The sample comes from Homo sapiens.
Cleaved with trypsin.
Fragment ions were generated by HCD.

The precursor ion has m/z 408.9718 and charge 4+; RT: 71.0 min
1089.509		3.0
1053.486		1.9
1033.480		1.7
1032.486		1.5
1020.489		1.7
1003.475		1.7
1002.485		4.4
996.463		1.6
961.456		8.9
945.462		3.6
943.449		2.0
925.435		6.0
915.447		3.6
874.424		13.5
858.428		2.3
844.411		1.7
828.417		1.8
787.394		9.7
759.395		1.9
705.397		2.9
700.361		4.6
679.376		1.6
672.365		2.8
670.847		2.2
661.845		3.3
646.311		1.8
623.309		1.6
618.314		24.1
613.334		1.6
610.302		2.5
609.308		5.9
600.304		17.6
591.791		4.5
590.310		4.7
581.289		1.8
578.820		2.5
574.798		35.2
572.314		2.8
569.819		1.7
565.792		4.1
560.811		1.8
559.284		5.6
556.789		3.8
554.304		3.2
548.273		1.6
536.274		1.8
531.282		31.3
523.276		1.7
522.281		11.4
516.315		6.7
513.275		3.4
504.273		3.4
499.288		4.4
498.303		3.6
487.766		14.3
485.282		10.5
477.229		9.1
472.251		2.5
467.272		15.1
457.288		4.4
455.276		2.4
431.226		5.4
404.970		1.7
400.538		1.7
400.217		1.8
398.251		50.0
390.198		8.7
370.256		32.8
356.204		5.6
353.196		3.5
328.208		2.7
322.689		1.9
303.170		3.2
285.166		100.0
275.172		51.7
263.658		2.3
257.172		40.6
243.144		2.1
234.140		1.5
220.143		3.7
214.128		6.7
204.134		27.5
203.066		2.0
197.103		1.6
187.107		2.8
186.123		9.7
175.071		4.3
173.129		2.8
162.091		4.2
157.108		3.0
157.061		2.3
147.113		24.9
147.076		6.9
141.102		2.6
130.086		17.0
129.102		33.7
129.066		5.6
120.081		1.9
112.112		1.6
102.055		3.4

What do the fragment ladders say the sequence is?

Converting the precursor at m/z 408.9718 (4+) to neutral mass gives 1631.858 Da.

Reading from the C-terminal end, the y series starts at water plus a proton (19.018):
y1 147.113: +128.095 = K
y2 204.134: +57.021 = G
y3 275.172: +71.038 = A
y4 390.198: +115.026 = D
y5 477.229: +87.031 = S
y6 590.310: +113.081 = L/I
MH+ minus the last y ion: 1042.56 = residues not identified by this step

For the b series, read from the N-terminus and start from a proton (1.007):
b2 214.128: +213.121 = possibly G + R, or N + V (order not shown)
b3 285.166: +71.038 = A
b4 398.251: +113.085 = L/I
b5 485.282: +87.031 = S
b6 572.314: +87.032 = S

Between the cleavages of b 572.314 and y 590.310, by the precursor mass: 471.25 = residues not identified by this step

The steps fix {213.121}ALSS{471.25}LSDAGK, where a mass stands for residues that they leave open. Each L may be isoleucine.

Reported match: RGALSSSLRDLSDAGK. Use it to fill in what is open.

Gap 213.121 -> RG (213.123)
Gap 471.25 -> SLRD (471.244)
Calculated mass 1631.859 Da; observed 1631.858 Da.

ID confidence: 99%
Marked peaks:
ion	m/z
b(3)	285.166
y(3)	275.172
b(4)	398.251
a(3)	257.172
y(11) 2+	574.798
y(1)-H2O	129.102
a(4)	370.256
y(10) 2+	531.282
y(2)	204.134
y(1)	147.113
y(12) 2+	618.314
y(1)-NH3	130.086
b(5)-H2O	467.272
y(9) 2+	487.766
b(10) 2+	522.281
b(5)	485.282
y(2)-H2O	186.123
y(5)	477.229
y(4)	390.198
internal SS-CO	147.076
b(2)	214.128
y(12)-H2O 2+	609.308
internal GA	129.066
y(8) 2+	431.226
y(6)	590.310
a(5)	457.288
internal SS	175.071
y(11)-H2O 2+	565.792
internal LRDL	498.303
b(10)-H2O 2+	513.275
b(6)-H2O	554.304
y(2)-NH3	187.107
b(6)	572.314
internal SLRD	472.251
b(11) 2+	578.820
internal SS-H2O	157.061
b(13)-H2O 2+	670.847
b(5) 2+	243.144
internal SD	203.066
b(11)-H2O 2+	569.819
y(8)-NH3	844.411
b(2)-NH3	197.103
b(12)-H2O 2+	613.334
b(5)-H2O 2+	234.140